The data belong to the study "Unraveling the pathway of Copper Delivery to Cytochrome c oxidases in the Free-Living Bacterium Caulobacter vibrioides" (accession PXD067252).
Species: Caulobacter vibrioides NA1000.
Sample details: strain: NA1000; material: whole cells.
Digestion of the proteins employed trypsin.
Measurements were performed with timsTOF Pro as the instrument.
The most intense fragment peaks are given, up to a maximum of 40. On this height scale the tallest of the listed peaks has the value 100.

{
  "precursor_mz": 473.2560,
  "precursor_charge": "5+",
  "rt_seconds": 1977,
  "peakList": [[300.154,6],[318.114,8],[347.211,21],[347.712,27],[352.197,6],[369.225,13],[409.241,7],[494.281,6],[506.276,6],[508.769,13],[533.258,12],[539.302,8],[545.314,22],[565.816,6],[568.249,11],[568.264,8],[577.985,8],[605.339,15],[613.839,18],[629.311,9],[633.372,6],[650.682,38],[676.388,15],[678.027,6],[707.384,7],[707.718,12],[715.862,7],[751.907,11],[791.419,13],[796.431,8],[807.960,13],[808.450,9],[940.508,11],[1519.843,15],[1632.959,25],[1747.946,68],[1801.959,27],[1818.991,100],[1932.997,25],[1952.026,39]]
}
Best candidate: IEAVMADLHRPLAHDAPRPPR
Probability correct: 0.99
Modifications: none; Molecular formula: C103H168N34O28S; Matched intensity: 66%; Backbone bonds with an ion: 10 of 20; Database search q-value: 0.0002; Order not fixed by the main ion series: I1-E2, A3-V4, D7-L8, H9-R10, P11-L12, A13-H14, A16-R18, P19-R21
Assigned peaks:
y(16)	1818.991
y(15)	1747.946
y(17)^3	650.682
y(16)-17	1801.959
y(17)-17	1932.997
y(6)^2	347.211
y(11)^2	613.839
y(11)-17^2	605.339
y(6)-17	676.388
y(13)	1519.843
y(7)-17	791.419
y(14)-18^2	807.960
y(3)	369.225
y(9)^2	508.769
y(19)^3 iso1	707.718
y(13)-17^2	751.907
y(7)	808.450
int(MAD)	318.114
y(19)^3	707.384
y(3)-17	352.197
int(EAV)	300.154